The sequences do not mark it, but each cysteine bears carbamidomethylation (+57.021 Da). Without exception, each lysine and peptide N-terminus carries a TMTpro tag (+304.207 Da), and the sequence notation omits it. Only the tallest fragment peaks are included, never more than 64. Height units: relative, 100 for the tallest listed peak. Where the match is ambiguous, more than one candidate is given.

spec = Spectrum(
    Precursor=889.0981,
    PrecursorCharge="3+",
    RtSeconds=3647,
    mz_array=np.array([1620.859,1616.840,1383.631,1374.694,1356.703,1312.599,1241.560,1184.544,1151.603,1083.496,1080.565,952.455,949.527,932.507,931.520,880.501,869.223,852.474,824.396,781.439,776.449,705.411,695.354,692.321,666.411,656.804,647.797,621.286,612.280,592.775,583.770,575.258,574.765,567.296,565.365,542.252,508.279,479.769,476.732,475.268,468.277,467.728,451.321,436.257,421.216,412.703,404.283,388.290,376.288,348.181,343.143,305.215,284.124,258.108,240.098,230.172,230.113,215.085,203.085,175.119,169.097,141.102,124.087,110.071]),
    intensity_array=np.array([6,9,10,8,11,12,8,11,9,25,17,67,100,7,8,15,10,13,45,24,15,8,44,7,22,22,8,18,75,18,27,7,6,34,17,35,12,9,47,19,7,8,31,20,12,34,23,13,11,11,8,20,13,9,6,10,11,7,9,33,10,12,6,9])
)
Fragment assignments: internal-PA-CO 141.10; internal-PA 169.10; internal-AM 203.09; internal-TGA 230.11; internal-QE-H2O 240.10; internal-QE 258.11; internal-PAD 284.12; cleaved tag 305.22; b1 436.26; y1 451.32; y6 2+ 475.27; y2 565.37; b2 567.30; y3 666.41; b3 695.35; y4 781.44; b4 824.40; y5 852.47; y6-H2O 931.52; y6-NH3 932.51; y6 949.53; b5 952.46; y7 1080.57; b6 1083.50; y8 1151.60; b7 1184.54; b8 1241.56; b9 1312.60; b10 1383.63
Proposed peptides:
1. MMQEQMTGAAMAMPADTNK (99%)
Precursor error: +1.0 ppm; Explained intensity: 53%; Protein match: ER membrane protein complex subunit 3 (EMC3, Q9P0I2); Position in protein: 198-216

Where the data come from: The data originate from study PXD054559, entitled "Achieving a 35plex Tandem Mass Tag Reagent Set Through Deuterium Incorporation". The sample is from Homo sapiens. Experimental condition: material: cells. Proteolysis was carried out with trypsin. Note that fragmentation was by HCD.